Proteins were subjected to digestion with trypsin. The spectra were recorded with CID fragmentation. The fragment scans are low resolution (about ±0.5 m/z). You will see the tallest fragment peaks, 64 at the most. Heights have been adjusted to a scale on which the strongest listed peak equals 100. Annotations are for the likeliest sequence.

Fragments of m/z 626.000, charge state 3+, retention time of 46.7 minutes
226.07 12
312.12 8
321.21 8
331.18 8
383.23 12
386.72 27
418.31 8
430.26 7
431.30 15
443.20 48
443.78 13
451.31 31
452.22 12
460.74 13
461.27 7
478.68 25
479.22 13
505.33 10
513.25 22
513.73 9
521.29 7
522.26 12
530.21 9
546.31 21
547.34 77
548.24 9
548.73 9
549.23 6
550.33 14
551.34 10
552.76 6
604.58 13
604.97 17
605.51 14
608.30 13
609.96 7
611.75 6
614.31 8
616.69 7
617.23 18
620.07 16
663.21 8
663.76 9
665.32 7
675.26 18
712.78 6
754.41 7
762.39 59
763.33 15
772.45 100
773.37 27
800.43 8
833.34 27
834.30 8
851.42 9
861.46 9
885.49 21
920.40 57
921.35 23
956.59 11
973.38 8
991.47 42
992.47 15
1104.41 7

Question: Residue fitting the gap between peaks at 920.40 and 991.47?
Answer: The observed gap, 71.07, agrees with the residue mass of alanine (A), 71.04.

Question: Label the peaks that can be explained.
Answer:
* 312.12 = y2 +HR
* 383.23 = y3 +A
* 546.31 = y4 +Y
* 675.26 = y5 +E
* 762.39 = y6 +S
* 833.34 = y7 +A
* 920.40 = y8 +S
* 460.74 = y8^2
* 991.47 = y9 +A
* 331.18 = y9^3
* 1104.41 = y10 +I
* 552.76 = y10^2
* 617.23 = y11^2 +Q
* 665.32 = y12^2 +P
* 418.31 = b1 +(+304.21)-L
* 547.34 = b2 +E
* 772.45 = b4 +PQ
* 885.49 = b5 +I
* 956.59 = b6 +A
* 522.26 = b7^2 +S
* 851.42 = b13^2
* 973.38 = y9-18
* 754.41 = b4-18
* 513.25 = b7-18^2
* 620.07 = parent-18^3
* 548.24 = b2 13C
* 763.33 = y6 13C
* 773.37 = b4 13C
* 834.30 = y7 13C
* 921.35 = y8 13C
* 992.47 = y9 13C

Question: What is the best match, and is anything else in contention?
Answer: (+304.21)-LEPQIASASEYAHR - 99%

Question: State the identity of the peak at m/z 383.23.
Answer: The ion at m/z 383.23 is y3, corresponding to the last 3 residues (AHR), charge 1+.

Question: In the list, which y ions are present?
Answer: y2, y3, y4, y5, y6, y7, y8, y9, y10, y11 and y12.

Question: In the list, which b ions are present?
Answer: b1, b2, b4, b5, b6, b7 and b13.

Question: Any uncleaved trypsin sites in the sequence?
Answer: Missed cleavages: none.